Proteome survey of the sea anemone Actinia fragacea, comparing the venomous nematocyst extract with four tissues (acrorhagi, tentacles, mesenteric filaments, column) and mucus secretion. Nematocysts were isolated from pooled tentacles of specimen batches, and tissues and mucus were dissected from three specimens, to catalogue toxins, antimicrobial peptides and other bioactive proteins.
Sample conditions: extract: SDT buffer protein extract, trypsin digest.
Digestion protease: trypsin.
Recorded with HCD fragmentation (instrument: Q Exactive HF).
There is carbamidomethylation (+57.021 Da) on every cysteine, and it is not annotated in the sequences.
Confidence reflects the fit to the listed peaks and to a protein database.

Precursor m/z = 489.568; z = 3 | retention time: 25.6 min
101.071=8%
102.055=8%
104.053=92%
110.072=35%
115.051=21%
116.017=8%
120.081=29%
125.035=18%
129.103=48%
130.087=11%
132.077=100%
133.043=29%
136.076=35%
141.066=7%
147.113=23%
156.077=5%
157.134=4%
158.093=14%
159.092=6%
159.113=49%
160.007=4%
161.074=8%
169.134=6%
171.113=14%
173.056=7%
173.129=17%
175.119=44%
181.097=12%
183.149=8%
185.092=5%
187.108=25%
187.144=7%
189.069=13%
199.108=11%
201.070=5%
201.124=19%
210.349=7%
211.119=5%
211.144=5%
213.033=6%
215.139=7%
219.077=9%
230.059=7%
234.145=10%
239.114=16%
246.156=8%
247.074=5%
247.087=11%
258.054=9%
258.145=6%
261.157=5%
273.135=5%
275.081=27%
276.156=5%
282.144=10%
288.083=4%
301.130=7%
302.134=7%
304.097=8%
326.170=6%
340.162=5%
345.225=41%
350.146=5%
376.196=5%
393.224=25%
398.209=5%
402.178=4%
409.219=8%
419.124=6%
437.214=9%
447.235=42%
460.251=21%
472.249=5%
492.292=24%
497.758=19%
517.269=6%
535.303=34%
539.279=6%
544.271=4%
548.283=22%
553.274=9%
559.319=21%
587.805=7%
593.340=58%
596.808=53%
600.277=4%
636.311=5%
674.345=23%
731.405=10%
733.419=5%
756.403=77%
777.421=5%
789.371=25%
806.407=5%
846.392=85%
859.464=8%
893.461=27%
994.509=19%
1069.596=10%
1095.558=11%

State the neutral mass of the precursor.
1465.682 Da, the result of (m/z minus 1.00728) times 3.

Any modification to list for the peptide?
Nope.

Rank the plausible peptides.
NCPTTHYTVFAR, firm

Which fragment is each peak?
  756.403 y_6
  593.340 y_5
  596.808 y_10^2
  175.119 y_1
  447.235 y_7^2
  110.072 immonium H
  136.076 immonium Y
  120.081 immonium F
  133.043 immonium C(cam)
  275.081 b_2
  893.461 y_7
  393.224 y_3
  492.292 y_4
  548.283 y_9^2
  994.509 y_8
  497.758 y_8^2
  158.093 y_1-17
  1095.558 y_9
  247.087 a_2
  437.214 internal PTTH
  258.054 b_2-17
  246.156 y_2
  587.805 y_10-18^2
  539.279 y_9-18^2
  398.209 y_10^3
  340.162 internal TTH
  376.196 y_3-17
  402.178 internal THY
  600.277 internal PTTHY